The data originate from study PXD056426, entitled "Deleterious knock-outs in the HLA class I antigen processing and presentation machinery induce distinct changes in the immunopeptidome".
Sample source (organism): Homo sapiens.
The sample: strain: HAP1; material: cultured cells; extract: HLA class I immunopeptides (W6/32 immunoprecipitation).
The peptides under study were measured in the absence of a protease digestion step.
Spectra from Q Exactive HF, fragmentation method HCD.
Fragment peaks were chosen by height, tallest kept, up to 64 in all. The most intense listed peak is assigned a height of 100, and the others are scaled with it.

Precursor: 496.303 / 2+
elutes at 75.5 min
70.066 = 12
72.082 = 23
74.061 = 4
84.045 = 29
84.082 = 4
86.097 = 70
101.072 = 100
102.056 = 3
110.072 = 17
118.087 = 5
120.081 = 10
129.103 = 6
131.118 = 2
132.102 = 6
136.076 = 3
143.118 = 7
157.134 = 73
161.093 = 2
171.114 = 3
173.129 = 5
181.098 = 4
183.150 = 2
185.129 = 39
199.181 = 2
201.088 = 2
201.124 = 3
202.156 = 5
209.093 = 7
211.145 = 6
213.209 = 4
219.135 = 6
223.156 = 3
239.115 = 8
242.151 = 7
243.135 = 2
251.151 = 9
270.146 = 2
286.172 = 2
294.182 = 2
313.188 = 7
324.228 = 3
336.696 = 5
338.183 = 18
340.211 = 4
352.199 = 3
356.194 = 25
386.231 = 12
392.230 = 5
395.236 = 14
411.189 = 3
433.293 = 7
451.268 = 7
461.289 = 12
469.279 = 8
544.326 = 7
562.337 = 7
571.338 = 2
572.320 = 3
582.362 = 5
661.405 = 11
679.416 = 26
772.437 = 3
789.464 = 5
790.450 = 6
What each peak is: y1 +V at 118.087, y2 +T at 219.135, y3 +H at 356.194, y4 +L at 469.279, y5 +L at 582.362, y6 +P at 679.416, y6²⁺ at 340.211, b2 +AL at 185.129, b3 +Q at 313.188, y2-H2O at 201.124, y3-H2O at 338.183, y4-H2O at 451.268, y6-H2O at 661.405, y7-H2O at 789.464, y7-NH3 at 790.450, y7-H2O²⁺ at 395.236, b4-H2O at 392.230, a2 at 157.134, int. PL-CO at 183.150, int. PL at 211.145, int. LH-CO at 223.156, int. HT at 239.115, int. LQ at 242.151, int. LH at 251.151, int. PLL at 324.228, int. LHT at 352.199, int. PLLH at 461.289, int. PLLHT at 562.337, imm P at 70.066, imm V at 72.082, imm T at 74.061, imm Q-NH3 at 84.045, imm L/I at 86.097, imm Q at 101.072, imm H at 110.072
Leading candidate: ALQPLLHTV
Reliability: 99%
Calculated mass: 990.5862 Da; Cleavages seen: 7 of 8; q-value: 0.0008; Protein's organism: Homo sapiens; Measured neutral mass: 990.591 Da; Order not fixed by the main ion series: A1-L2